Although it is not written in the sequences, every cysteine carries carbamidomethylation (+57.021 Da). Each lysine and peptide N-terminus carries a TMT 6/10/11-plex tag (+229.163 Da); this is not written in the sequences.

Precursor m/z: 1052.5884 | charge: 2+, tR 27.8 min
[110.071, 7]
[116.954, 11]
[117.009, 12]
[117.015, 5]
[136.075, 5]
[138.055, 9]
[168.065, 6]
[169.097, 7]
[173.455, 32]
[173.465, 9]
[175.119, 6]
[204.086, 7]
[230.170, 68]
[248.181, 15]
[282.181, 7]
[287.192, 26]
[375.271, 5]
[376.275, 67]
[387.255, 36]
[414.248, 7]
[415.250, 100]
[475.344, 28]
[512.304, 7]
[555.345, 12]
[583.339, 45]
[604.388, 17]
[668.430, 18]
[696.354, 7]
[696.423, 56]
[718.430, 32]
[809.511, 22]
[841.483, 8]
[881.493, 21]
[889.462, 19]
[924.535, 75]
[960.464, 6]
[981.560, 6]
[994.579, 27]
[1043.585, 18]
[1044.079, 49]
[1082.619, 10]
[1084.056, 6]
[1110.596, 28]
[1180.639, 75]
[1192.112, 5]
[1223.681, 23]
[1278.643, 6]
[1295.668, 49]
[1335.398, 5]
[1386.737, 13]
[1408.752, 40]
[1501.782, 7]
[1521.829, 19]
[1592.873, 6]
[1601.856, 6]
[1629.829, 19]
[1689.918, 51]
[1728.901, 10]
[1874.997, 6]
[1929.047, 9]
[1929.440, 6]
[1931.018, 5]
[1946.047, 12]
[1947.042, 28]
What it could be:
1. GQPAIIDGELYNEVK - firm, 99%
Share of listed intensity explained: 80%
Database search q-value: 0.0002
Source protein: Nuclear migration protein nudC (NUDC, Q9Y266)
Species: Homo sapiens
Neutral mass: 2103.162 Da
What each peak is: 415.250: b2, 924.535: b7, 1180.639: y8, 230.170: whole tag, 376.275: y1, 696.423: b5, 1689.918: y13, 1295.668: y9, 1044.079: parent-NH3²⁺, 583.339: b4, 1408.752: y10, 387.255: a2, 718.430: y4, 475.344: y2, 1110.596: b9, 994.579: y6, 287.192: b1, 1223.681: b10, 809.511: b6, 881.493: y5, 1629.829: b13, 1521.829: y11, 668.430: a5, 1043.585: parent-H2O²⁺, 604.388: y3, 1386.737: b11, 555.345: a4, 1728.901: b14, 282.181: internal PAI, 169.097: internal PA, 512.304: b3, 981.560: b8, 1278.643: y9-NH3, 1592.873: y12, 136.075: Y immonium

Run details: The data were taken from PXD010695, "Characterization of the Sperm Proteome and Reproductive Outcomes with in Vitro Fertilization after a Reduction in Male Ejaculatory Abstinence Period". The biological source of the sample is Homo sapiens. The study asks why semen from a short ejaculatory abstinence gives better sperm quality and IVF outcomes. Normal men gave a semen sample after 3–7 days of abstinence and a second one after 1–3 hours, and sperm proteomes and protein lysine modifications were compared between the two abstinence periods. Sperm proteins digested with trypsin; label-free LC-MS/MS proteomics and analysis of lysine modifications (trimethyl, butyryl, propionyl, malonyl). Sample conditions: material: sperm from semen; clinical group: normal. Proteins were proteolysed with trypsin. The measurements used Orbitrap Fusion as the mass spectrometer and HCD for fragmentation.